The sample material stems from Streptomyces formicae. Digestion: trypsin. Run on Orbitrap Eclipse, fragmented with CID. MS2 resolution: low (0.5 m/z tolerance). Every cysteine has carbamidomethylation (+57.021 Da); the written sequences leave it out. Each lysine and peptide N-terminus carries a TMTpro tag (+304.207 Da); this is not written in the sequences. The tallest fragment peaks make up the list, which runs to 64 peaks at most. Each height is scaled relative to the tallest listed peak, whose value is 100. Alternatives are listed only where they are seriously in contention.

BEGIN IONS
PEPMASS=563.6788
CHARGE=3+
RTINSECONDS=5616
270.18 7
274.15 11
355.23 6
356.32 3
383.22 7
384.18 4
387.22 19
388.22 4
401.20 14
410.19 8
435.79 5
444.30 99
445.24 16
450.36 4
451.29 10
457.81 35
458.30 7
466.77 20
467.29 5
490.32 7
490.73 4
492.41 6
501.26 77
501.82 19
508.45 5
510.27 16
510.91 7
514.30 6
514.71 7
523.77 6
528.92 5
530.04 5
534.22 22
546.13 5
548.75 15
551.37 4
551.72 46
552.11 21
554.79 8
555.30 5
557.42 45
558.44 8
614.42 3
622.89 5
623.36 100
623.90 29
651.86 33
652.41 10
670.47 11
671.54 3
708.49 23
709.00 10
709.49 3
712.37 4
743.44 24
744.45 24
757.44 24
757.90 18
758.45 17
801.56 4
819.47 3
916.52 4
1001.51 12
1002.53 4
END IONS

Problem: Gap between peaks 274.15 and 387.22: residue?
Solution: A gap of 113.07 fits leucine or isoleucine (L/I), residue mass 113.08.

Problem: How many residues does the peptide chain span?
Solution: 14 residues in total.

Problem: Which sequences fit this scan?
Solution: SAAPSTLSLLGLVR
Reliability: secure, 99%

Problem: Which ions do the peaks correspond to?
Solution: {"y2": 274.15, "y3": 387.22, "y4": 444.30, "y5": 557.42, "y6": 670.47, "y7": 757.44, "y8++": 435.79, "y10++": 530.04, "b3": 534.22, "b6": 819.47, "b7++": 466.77, "b8++": 510.27, "b10++": 623.36, "b11++": 651.86, "b12++": 708.49, "b13++": 757.90, "b7-H2O++": 457.81, "b8-H2O": 1001.51, "b8-H2O++": 501.26, "y3 M+1": 388.22, "y5 M+1": 558.44, "y6 M+1": 671.54, "b8-H2O M+1": 1002.53}

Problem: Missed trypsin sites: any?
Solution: Zero missed sites.

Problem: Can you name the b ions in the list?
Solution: b3, b6, b7, b8, b10, b11, b12 and b13.

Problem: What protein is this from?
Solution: Mini-circle protein (KY5_7013c, A0A291QJZ7), residues 58 to 71.

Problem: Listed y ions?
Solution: y2, y3, y4, y5, y6, y7, y8 and y10.